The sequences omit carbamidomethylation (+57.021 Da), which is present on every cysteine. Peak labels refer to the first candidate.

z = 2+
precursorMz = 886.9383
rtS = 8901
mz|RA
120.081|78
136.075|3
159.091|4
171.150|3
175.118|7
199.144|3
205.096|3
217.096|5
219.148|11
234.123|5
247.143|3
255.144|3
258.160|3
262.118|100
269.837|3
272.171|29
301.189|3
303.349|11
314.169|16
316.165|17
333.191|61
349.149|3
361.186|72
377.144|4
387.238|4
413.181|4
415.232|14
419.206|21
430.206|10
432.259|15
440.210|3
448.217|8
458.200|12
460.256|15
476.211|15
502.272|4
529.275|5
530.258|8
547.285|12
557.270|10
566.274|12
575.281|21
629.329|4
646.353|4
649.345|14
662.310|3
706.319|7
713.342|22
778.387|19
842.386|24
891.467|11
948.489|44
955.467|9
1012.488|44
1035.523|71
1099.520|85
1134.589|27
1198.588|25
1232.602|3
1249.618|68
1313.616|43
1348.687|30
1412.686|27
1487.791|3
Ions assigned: {"imm. F": 120.081, "internal-VV-28": 171.150, "y1": 175.118, "internal-VV": 199.144, "internal-GF": 205.096, "internal-FV-28": 219.148, "a3": 234.123, "internal-FV": 247.143, "y2-17": 255.144, "b3": 262.118, "y2": 272.171, "internal-VVD": 314.169, "a4": 333.191, "b4": 361.186, "y3": 419.206, "a5": 432.259, "b5": 460.256, "y4-64": 502.272, "a6": 547.285, "b6-18": 557.270, "y4": 566.274, "b6": 575.281, "y5-64": 649.345, "y5": 713.342, "y6-64": 778.387, "y6": 842.386, "y7-64": 891.467, "y8-64": 948.489, "y7": 955.467, "y8": 1012.488, "y9-64": 1035.523, "y9": 1099.520, "y10-64": 1134.589, "y10": 1198.588, "y11-64": 1249.618, "y11": 1313.616, "y12-64": 1348.687, "y12": 1412.686}
Best hit: GGFVVDVSGLEFFM[Oxidation]PR
Confidence: 99%
Calculated mass: 1771.8603 Da | Intensity explained: 87% | Precursor neutral mass: 1771.862 Da | Order taken from the database: G1-F3

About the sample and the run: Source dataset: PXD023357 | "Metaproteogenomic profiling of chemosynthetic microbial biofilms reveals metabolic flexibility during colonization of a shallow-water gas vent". The sample: organism: microbial mat metagenome (Epsilon- and Gammaproteobacteria); material: filamentous microbial biofilm; setting: shallow-water marine gas vent, about 3 m depth; extract: total protein, Laemmli buffer and urea, in-gel trypsin digest; method: label-free nanoLC-MS/MS, C18, Q Exactive HF, data-dependent acquisition. The peptides come from proteins digested with trypsin.